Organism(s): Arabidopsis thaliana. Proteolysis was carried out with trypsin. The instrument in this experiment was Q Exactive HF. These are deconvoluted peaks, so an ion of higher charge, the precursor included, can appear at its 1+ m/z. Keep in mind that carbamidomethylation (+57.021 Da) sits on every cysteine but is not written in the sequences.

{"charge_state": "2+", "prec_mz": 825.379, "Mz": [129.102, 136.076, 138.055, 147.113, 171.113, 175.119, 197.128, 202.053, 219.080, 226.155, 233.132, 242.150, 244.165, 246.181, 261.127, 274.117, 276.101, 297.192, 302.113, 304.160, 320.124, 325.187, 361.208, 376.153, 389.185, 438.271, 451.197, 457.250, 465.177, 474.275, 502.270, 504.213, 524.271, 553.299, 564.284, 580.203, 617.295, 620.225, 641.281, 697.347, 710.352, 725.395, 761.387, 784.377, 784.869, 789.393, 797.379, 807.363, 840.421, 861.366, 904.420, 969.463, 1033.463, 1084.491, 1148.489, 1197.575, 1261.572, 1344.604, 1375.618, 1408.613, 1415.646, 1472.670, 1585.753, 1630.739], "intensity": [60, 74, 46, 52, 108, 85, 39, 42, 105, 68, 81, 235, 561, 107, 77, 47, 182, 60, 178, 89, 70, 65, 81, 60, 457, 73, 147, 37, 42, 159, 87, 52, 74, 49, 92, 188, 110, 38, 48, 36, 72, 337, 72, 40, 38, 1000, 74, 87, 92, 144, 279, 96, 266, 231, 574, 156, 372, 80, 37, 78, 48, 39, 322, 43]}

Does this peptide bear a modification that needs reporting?
Yes: oxidation on M4 and oxidation on M12.

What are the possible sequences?
LGAM(+15.99)LDEDPQLM(+15.99)ER
Posterior probability: 99%

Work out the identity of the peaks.
171.113  b_2
175.119  y_1
219.080  int AM(+15.99)
233.132  int M(+15.99)L-28
242.150  b_3
261.127  int M(+15.99)L
276.101  int GAM(+15.99)
304.160  y_2
325.187  b_4-64
376.153  int M(+15.99)LD
389.185  b_4
438.271  b_5-64
451.197  y_3
474.275  a_5
502.270  b_5
553.299  b_6-64
564.284  y_4
617.295  b_6
725.395  y_6-64
789.393  y_6
840.421  y_7-64
861.366  b_8
904.420  y_7
969.463  y_8-64
1033.463  y_8
1084.491  y_9-64
1148.489  y_9
1197.575  y_10-64
1261.572  y_10
1344.604  y_11-64
1408.613  y_11
1415.646  y_12-64
1472.670  y_13-64

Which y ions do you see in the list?
y1, y2, y3, y4, y6, y7, y8, y9, y10 and y11.